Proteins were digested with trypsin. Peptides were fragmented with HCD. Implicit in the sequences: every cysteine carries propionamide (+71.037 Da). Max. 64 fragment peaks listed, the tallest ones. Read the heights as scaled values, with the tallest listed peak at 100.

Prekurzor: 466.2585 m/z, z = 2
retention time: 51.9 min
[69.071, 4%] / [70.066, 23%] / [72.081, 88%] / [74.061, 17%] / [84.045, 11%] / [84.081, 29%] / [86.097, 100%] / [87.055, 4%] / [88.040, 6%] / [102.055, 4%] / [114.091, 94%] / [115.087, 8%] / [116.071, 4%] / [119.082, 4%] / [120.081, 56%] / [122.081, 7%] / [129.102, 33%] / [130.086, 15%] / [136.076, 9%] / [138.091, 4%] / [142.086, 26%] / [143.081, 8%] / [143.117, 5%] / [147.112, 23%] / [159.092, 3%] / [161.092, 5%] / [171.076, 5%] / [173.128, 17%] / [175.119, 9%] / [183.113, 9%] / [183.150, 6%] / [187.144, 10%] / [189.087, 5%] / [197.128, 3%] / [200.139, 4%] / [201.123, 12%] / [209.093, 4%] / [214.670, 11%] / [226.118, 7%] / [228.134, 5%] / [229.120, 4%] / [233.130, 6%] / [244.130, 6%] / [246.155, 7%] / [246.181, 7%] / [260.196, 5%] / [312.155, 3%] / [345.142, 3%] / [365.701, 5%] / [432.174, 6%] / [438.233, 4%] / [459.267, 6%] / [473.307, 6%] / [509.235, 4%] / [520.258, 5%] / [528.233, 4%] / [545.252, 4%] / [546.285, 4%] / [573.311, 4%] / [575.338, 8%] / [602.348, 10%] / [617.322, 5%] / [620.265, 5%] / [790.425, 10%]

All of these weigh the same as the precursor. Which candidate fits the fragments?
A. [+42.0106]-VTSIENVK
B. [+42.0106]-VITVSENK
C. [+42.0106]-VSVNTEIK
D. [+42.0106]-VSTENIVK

Candidate D: [+42.0106]-VSTENIVK. b and y ions matched to peaks: 5 for A, 3 for B, 5 for C and 7 for D.

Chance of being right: 99%
Fragment annotation: 147.112: y1, 246.181: y2, 473.307: y4, 602.348: y5, 790.425: y7, 142.086: b1, 229.120: b2, 129.102: y1-H2O, 130.086: y1-NH3, 312.155: b3-H2O, 114.091: a1, 201.123: a2, 161.092: int(ST-CO), 171.076: int(ST-H2O), 189.087: int(ST), 200.139: int(NI-CO), 228.134: int(NI), 345.142: int(TEN), 432.174: int(STEN), 72.081: immonium V, 74.061: immonium T, 84.045: immonium E-H2O, 84.081: immonium K-NH3, 86.097: immonium L/I, 87.055: immonium N, 102.055: immonium E